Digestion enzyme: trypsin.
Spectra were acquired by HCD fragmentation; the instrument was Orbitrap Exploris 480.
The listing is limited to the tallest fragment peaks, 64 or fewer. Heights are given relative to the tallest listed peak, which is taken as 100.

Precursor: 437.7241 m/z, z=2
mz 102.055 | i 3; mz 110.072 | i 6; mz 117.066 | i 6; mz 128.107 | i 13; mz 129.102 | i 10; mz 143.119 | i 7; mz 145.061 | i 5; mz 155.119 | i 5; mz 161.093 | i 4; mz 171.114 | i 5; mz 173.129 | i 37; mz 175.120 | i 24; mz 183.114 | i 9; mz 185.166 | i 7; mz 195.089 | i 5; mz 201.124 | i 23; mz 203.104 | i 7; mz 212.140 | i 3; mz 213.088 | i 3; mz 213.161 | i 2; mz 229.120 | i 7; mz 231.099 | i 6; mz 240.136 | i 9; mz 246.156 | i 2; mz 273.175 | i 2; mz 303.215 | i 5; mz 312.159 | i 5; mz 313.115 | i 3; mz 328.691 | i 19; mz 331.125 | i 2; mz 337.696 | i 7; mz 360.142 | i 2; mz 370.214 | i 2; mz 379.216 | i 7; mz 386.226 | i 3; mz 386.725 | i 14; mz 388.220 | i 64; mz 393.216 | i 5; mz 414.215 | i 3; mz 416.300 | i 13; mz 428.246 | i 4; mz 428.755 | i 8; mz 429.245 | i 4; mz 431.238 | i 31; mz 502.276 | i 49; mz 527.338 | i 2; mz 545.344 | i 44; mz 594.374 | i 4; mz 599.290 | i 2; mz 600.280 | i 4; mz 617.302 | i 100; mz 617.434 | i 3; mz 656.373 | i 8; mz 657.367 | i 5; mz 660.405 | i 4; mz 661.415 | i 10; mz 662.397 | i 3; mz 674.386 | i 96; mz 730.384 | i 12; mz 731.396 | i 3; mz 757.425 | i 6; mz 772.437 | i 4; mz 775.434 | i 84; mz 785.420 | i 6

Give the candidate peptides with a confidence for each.
GSIDAGQAR
Posterior probability: 99%

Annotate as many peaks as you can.
117.066: a2+, 145.061: b2+, 175.120: y1+, 240.136: b3-H2O+, 246.156: y2+, 414.215: y4-NH3+, 431.238: y4+, 502.276: y5+, 599.290: y6-H2O+, 600.280: y6-NH3+, 617.302: y6+, 730.384: y7+

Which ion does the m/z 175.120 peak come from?
It is y1+ at m/z 175.120: the last residue (R), charge 1+.

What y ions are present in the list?
y1, y2, y4, y5, y6 and y7.

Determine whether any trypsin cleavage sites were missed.
Zero.